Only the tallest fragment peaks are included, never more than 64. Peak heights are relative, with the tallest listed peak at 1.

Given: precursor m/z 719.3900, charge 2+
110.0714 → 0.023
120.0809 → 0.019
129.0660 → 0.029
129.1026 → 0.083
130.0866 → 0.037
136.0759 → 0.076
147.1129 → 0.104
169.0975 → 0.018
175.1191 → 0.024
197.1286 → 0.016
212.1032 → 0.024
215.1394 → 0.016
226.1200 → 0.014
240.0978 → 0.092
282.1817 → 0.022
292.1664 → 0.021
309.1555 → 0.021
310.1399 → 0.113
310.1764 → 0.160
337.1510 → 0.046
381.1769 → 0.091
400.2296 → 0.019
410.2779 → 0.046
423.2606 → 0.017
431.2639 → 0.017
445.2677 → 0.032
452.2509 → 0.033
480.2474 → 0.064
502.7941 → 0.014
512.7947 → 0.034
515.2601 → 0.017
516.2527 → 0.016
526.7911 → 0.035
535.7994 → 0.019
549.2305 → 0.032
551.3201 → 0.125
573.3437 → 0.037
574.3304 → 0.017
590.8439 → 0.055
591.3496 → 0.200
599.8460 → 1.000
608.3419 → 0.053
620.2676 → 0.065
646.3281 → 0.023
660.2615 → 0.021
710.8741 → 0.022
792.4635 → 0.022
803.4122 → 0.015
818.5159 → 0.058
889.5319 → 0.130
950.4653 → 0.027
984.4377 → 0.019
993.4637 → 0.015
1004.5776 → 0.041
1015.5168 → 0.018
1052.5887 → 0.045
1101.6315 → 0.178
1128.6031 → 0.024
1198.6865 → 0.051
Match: [Gln->pyro-Glu]-QQPPDAVKPAIYK
Certainty: very high, 99%
Modifications: cyclisation to pyroglutamate on the N-terminus
Theoretical neutral mass: 1436.7664 Da
Mass error: -0.6 ppm
Protein match: General transcription factor 3C polypeptide 2 (GTF3C2, Q8WUA4)
Position in protein: 522-534
Precursor neutral mass: 1436.765 Da
Residues whose order the peaks leave open: Q1-Q2, V7-K8, P9-A10
Fragment annotation:
147.1129 y(1) +K
310.1764 y(2) +Y
423.2606 y(3) +I
591.3496 y(5) +PA
818.5159 y(7) +VK
1004.5776 y(9) +DA
502.7941 y(9)^2
1101.6315 y(10) +P
551.3201 y(10)^2
1198.6865 y(11) +P
599.8460 y(11)^2
240.0978 b(2) +[Gln->pyro-Glu]-QQ
337.1510 b(3) +P
549.2305 b(5) +PD
620.2676 b(6) +A
1015.5168 b(10)
1128.6031 b(11) +I
129.1026 y(1)-H2O
130.0866 y(1)-NH3
292.1664 y(2)-H2O
590.8439 y(11)-H2O^2
212.1032 a(2)
309.1555 a(3)
710.8741 precursor-NH3^2
169.0975 internal PA
226.1200 internal QP
282.1817 internal PAI
310.1399 internal PPD
381.1769 internal PPDA
410.2779 internal KPAI
480.2474 internal PPDAV
608.3419 internal PPDAVK
136.0759 imm Y

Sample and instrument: Organism: Homo sapiens. Fragment ions were generated by HCD.